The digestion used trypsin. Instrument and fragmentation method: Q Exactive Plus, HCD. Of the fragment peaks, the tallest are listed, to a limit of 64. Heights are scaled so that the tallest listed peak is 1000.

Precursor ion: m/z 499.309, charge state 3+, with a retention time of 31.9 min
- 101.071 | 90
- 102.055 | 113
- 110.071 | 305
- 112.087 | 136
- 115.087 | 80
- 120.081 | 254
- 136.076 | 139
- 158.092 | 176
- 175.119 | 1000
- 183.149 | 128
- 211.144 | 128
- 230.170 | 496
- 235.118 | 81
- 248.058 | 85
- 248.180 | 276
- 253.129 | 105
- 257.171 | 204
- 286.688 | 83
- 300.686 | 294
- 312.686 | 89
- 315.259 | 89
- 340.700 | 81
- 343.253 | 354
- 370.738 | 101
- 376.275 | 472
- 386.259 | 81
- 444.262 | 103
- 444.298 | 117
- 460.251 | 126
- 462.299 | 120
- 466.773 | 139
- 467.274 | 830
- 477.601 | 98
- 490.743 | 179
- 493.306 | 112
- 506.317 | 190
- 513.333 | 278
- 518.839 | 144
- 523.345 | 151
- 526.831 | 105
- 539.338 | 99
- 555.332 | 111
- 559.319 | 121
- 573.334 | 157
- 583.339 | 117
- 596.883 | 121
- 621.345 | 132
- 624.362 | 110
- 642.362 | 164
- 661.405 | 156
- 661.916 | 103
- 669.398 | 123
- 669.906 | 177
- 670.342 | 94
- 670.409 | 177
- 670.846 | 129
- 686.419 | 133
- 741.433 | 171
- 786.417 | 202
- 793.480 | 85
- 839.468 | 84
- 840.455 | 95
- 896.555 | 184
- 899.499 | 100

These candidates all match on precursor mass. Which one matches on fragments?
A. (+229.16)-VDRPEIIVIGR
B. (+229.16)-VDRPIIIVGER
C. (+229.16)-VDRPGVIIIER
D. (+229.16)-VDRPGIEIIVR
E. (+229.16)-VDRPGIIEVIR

B, sequence (+229.16)-VDRPIIIVGER.

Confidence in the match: near certain, 99%
Ions assigned:
- 102.055: imm E
- 112.087: imm R-NH3
- 158.092: y1-NH3
- 175.119: y1
- 230.170: intact tag
- 300.686: b3(2+)
- 340.700: b4-NH3(2+)
- 444.262: b2
- 460.251: y4
- 462.299: b6(2+)
- 493.306: p-H2O(3+)
- 518.839: b7(2+)
- 526.831: y9(2+)
- 573.334: y5
- 583.339: b3-NH3
- 596.883: b9(2+)
- 661.405: b10(2+)
- 669.398: y6-NH3
- 686.419: y6
- 793.480: b5-NH3
- 896.555: y8